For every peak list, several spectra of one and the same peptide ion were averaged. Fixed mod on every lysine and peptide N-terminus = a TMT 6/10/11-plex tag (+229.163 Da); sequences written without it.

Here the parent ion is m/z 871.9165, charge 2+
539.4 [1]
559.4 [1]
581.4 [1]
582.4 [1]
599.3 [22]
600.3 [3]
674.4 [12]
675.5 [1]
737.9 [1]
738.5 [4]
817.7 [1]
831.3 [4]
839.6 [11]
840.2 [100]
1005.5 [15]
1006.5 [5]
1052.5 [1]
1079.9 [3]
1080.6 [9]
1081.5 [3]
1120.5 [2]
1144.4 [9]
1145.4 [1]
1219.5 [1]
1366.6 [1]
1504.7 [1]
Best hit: M(ox)FVDYNEPPTER, probability 90%
Mods: oxidation on M1 | Chemical formula: C74[13C]4H116N17[15N]O25S | Calculated monoisotopic mass: 1741.8184 Da | Share of listed intensity explained: 27% | Stretches of unproven order: M1-D4, Y5-E7, P8-R12
Assignments: y(5) (599.3); y(5)+i (600.3); b(4) (738.5); y(8) (1005.5); y(8)+i (1006.5); b(7) (1144.4); b(7)+i (1145.4)

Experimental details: Source species: Zea mays. Fragmentation: CID. Expect fragment mass errors of up to 0.5 m/z.